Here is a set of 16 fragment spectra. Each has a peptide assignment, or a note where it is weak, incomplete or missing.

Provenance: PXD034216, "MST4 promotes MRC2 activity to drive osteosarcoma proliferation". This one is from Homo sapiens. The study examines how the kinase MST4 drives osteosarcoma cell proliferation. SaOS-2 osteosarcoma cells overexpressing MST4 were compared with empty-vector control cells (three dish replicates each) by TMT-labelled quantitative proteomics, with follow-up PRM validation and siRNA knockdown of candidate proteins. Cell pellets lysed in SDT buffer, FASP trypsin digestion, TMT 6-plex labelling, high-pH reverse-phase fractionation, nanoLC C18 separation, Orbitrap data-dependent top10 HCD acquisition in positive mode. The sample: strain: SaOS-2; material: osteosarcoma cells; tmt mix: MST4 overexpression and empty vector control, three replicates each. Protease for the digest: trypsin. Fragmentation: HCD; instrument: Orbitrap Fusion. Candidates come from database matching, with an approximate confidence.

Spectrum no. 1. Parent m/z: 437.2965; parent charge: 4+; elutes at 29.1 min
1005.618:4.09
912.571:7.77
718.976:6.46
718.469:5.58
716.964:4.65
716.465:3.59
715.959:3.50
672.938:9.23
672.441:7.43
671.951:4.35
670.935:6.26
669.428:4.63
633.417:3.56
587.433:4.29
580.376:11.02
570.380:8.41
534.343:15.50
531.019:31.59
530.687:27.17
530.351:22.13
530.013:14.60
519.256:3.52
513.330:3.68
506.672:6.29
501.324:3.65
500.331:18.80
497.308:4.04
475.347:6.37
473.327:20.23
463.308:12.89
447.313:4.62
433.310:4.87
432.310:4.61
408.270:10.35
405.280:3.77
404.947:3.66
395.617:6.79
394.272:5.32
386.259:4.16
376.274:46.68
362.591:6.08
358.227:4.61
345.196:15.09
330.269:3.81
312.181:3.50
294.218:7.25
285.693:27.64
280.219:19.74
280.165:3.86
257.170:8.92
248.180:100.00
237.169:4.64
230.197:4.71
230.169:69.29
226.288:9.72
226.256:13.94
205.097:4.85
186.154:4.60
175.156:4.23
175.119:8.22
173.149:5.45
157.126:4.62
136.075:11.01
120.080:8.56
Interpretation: [TMT6plex]-K[TMT6plex]LSEK[TMT6plex]PK[TMT6plex]
Posterior probability: 40%
Other contenders: something else, 60%
Peaks accounted for: 376.27 [y1], 473.33 [y2], 237.17 [y2²⁺], 580.38 [y6²⁺], 587.43 [b1], 294.22 [b1²⁺], 394.27 [b3²⁺], 230.17 [tag ion]

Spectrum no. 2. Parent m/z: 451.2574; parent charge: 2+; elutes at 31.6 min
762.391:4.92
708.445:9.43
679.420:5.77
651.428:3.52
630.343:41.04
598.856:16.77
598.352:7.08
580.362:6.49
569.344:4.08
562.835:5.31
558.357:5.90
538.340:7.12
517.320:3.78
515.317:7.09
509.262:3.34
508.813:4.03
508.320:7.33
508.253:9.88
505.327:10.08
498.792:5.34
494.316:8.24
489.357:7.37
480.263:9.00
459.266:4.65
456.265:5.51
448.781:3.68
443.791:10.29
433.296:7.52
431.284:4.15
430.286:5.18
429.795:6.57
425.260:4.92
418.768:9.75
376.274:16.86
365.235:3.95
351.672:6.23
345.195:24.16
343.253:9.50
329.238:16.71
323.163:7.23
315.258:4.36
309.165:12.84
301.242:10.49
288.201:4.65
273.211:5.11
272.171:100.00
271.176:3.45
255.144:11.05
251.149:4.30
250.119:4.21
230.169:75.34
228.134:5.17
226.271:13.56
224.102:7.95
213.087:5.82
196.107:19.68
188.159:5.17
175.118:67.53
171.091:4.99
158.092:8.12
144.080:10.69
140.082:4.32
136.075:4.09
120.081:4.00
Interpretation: no confident match

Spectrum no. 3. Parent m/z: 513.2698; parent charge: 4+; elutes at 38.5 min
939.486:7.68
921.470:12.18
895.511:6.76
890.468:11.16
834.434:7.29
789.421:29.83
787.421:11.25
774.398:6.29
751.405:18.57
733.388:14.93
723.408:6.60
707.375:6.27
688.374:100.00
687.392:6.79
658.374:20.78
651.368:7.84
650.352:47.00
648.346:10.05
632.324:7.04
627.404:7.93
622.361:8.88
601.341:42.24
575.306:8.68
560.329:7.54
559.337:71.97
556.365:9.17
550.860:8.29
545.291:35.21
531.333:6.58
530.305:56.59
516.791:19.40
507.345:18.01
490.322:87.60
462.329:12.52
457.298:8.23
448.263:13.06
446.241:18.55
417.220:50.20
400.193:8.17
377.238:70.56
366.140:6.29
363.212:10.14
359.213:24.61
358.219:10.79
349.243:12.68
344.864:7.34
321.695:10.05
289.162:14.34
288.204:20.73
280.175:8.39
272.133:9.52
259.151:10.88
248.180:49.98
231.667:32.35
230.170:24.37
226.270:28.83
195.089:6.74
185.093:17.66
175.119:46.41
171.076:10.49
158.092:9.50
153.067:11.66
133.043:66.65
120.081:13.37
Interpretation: none found

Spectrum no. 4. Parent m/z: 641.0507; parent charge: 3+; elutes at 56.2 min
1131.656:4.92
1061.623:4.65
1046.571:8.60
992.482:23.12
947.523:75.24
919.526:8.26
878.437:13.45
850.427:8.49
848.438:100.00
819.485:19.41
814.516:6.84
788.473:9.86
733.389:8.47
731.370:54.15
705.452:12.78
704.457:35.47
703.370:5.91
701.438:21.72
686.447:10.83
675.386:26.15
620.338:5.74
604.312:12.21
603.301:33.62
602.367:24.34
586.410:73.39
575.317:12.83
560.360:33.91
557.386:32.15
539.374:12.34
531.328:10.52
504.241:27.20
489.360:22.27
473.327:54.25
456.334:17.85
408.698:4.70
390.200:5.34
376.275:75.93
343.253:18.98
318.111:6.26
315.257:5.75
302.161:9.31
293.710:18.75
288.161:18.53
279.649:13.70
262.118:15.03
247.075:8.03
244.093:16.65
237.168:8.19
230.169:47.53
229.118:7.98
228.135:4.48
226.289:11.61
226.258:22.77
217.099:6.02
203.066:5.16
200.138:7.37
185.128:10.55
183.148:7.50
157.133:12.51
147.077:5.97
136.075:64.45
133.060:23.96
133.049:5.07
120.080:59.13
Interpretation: unidentified

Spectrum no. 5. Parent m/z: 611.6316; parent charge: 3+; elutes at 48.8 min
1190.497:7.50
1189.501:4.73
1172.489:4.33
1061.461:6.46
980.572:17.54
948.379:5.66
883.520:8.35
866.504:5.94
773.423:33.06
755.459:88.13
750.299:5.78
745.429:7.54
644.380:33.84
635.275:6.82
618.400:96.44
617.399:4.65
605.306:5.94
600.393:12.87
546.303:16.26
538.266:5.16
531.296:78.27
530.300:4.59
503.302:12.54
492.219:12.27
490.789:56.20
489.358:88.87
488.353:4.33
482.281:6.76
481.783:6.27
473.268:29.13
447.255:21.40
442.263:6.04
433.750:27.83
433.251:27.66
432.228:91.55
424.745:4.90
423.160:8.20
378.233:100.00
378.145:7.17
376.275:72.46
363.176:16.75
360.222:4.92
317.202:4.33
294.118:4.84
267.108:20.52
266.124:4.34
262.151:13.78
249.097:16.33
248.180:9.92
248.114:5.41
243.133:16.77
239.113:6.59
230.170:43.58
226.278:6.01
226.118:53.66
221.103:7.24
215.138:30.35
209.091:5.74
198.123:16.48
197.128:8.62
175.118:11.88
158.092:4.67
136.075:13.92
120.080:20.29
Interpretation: no peptide assigned

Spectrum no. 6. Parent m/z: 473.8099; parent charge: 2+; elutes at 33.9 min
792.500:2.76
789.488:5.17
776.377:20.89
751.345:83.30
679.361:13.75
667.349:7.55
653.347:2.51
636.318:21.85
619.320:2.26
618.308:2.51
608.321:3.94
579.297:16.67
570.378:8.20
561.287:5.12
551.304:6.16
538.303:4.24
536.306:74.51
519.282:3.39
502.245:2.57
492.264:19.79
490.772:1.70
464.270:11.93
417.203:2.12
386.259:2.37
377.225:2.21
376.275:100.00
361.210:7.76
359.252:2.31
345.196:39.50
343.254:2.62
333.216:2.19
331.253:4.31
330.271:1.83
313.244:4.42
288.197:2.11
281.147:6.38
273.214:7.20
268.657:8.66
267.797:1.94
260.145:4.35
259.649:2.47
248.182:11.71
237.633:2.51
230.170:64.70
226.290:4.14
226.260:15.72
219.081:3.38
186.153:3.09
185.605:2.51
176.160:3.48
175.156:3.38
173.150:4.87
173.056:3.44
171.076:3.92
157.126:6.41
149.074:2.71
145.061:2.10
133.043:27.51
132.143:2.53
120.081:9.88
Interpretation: no peptide assigned

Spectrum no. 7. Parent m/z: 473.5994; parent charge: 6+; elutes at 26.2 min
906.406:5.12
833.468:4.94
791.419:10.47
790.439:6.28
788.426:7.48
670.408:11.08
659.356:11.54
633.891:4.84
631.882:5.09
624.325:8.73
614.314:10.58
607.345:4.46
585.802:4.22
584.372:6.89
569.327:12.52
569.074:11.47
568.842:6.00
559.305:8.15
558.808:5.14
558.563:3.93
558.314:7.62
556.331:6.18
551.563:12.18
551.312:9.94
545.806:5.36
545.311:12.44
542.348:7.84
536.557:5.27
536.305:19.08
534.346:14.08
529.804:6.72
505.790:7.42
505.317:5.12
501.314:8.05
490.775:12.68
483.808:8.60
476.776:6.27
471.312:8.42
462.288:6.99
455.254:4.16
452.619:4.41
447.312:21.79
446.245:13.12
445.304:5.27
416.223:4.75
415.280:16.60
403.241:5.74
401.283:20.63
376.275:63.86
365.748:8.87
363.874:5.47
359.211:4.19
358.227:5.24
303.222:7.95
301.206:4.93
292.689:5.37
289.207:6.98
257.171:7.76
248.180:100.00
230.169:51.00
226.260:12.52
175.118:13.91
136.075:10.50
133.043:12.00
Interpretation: unidentified

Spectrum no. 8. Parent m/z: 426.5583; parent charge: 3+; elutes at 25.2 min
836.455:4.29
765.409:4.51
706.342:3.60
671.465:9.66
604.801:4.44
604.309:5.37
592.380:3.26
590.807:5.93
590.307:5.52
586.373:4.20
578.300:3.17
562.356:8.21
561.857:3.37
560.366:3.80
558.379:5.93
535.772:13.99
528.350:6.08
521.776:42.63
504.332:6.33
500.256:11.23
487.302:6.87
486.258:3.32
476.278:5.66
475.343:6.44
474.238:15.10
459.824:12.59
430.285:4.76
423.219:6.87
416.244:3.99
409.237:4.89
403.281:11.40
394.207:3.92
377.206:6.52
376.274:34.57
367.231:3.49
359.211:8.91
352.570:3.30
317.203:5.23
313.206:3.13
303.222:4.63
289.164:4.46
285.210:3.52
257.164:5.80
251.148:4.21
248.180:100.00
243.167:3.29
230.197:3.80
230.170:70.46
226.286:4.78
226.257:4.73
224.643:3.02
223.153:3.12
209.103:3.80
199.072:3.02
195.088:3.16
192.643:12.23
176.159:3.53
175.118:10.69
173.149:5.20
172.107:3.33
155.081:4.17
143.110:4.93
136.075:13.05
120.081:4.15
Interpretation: not identified

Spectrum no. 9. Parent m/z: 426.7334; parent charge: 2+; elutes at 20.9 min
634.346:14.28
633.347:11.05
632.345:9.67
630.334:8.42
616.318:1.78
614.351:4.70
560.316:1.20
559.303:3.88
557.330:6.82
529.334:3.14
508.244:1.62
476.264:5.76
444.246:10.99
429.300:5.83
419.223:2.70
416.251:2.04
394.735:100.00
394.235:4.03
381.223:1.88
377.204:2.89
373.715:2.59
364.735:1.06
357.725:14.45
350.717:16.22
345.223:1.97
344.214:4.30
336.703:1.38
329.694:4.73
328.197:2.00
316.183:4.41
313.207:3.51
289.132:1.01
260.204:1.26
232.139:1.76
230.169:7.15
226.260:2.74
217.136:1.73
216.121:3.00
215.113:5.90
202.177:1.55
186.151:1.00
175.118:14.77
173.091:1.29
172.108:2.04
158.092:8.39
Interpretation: no peptide assigned

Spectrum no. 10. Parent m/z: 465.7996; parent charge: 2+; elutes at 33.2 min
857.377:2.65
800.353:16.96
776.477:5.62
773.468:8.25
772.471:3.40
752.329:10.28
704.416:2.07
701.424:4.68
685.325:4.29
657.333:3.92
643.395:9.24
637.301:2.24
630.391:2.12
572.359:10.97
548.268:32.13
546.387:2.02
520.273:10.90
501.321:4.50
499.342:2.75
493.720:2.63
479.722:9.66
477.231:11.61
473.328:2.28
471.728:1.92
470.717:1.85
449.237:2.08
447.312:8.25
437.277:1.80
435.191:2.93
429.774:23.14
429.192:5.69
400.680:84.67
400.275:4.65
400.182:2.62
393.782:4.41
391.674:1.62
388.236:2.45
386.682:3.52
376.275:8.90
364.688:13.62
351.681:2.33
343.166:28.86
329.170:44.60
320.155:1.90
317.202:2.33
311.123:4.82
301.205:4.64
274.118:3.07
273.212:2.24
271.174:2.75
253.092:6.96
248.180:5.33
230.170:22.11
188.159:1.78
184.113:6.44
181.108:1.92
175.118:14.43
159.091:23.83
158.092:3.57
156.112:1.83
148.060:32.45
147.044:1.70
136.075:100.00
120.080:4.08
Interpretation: [TMT6plex]-ASLAALR
Posterior probability: 75%
Other contenders: something else, 25%
Peaks accounted for: 175.12 [y1], 630.39 [y6], 301.21 [b1], 388.24 [b2], 501.32 [b3], 572.36 [b4], 643.40 [b5], 158.09 [y1-NH3], 271.17 [y2-NH3], 273.21 [a1], 473.33 [a3], 230.17 [tag ion]

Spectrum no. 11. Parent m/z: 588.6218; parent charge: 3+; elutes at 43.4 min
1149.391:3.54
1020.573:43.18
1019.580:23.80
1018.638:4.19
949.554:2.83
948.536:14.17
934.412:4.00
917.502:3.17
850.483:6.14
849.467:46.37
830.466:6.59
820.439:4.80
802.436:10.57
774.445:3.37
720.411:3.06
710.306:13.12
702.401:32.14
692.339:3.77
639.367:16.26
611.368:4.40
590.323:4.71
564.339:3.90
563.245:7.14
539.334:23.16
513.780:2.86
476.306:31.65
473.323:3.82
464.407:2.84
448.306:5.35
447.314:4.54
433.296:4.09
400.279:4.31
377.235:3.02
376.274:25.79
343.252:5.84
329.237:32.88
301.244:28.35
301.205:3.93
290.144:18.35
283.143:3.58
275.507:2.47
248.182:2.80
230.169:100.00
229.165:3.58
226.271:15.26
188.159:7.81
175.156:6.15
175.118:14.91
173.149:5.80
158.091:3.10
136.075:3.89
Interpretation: [TMT6plex]-LMDLQSHFGTDDR
Posterior probability: 90%
Mods: a TMT 6/10/11-plex tag on the N-terminus
Bond coverage: 7 of 12
Taxon: Homo sapiens
Peaks accounted for: 175.12 [y1], 290.14 [y2], 563.25 [y5], 710.31 [y6], 343.25 [b1], 702.40 [b4], 830.47 [b5], 158.09 [y1-NH3], 230.17 [tag ion]

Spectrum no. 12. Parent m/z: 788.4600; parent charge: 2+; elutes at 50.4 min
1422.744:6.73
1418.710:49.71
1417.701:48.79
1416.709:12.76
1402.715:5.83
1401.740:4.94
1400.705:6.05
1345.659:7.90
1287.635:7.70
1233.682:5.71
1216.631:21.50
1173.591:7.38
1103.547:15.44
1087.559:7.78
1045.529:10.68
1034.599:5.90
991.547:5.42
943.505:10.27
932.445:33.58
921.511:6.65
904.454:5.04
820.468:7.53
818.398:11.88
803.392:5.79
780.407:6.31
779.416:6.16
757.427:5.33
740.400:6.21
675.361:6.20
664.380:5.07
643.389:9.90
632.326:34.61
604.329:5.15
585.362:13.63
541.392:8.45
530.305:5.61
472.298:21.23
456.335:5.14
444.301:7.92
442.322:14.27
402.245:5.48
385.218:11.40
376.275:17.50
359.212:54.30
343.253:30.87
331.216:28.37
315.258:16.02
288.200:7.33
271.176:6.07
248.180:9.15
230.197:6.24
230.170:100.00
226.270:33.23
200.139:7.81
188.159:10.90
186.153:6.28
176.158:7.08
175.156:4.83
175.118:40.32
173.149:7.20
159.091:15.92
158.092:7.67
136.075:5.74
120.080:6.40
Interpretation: [TMT6plex]-ILEMQNELK[TMT6plex]
Posterior probability: 50%
Other contenders: something else, 50%
Peaks accounted for: 376.28 [y1], 991.55 [y6], 1233.68 [y8], 343.25 [b1], 456.34 [b2], 1087.56 [b7], 1103.55 [y7-NH3], 1216.63 [y8-NH3], 315.26 [a1], 230.17 [tag ion]

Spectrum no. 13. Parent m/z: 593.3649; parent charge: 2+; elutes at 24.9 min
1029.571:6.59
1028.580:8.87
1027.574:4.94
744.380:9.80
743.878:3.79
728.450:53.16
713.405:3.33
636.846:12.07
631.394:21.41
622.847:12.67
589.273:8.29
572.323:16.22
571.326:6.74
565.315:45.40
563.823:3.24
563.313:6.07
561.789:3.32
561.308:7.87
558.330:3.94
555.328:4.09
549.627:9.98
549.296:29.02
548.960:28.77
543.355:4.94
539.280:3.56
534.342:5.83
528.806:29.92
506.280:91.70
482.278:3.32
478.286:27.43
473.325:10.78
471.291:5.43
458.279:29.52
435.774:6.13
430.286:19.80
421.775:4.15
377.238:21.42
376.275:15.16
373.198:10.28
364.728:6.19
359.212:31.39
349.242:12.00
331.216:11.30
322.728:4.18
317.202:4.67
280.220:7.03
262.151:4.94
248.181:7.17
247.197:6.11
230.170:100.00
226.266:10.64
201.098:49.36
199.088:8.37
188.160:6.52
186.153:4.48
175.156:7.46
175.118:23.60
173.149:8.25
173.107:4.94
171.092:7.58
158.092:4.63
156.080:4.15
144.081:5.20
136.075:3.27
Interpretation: [TMT6plex]-EVPPGTK[TMT6plex]
Posterior probability: 50%
Other contenders: something else, 50%
Peaks accounted for: 376.28 [y1], 534.34 [y3], 631.39 [y4], 728.45 [y5], 364.73 [y5²⁺], 359.21 [b1], 458.28 [b2], 555.33 [b3], 331.22 [a1], 430.29 [a2], 230.17 [tag ion]

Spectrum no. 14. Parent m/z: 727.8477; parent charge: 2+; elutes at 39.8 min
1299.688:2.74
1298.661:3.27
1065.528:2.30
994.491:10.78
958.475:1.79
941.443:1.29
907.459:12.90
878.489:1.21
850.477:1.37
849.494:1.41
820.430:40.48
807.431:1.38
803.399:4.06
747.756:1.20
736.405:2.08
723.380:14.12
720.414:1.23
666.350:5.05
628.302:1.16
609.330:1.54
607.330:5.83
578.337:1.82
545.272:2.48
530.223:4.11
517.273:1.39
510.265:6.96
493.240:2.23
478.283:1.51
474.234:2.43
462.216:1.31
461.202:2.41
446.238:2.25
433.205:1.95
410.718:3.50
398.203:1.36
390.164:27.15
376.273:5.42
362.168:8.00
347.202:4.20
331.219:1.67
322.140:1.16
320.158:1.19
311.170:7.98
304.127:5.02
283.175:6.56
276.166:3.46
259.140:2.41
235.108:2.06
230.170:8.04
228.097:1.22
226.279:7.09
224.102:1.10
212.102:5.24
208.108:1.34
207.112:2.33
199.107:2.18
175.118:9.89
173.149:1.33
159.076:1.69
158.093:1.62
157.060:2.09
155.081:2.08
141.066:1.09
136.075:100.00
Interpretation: not identified

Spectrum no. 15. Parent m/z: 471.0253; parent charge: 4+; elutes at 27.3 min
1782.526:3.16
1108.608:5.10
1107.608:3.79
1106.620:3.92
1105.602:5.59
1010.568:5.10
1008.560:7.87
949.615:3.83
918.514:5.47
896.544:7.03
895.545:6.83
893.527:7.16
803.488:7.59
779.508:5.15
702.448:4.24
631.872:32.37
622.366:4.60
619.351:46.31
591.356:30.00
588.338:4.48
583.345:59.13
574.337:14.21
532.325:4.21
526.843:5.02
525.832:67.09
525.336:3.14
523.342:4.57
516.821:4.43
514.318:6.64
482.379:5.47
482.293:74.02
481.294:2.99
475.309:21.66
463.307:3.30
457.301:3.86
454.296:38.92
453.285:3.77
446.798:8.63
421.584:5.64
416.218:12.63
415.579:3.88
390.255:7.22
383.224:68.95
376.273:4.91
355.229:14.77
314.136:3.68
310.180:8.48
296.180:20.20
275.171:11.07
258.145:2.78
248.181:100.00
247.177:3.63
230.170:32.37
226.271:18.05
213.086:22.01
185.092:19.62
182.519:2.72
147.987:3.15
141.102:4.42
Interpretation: unknown

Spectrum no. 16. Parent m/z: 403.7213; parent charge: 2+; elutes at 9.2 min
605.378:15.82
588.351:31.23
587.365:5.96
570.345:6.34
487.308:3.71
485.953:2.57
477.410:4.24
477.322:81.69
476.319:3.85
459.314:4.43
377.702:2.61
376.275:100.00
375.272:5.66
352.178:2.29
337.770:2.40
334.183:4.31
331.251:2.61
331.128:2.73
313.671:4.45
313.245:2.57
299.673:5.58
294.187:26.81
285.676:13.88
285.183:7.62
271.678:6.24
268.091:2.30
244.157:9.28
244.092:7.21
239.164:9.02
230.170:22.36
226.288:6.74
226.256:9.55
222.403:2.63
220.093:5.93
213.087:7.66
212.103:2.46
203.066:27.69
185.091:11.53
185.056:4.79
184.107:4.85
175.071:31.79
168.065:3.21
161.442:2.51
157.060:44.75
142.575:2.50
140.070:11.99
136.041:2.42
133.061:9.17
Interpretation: unidentified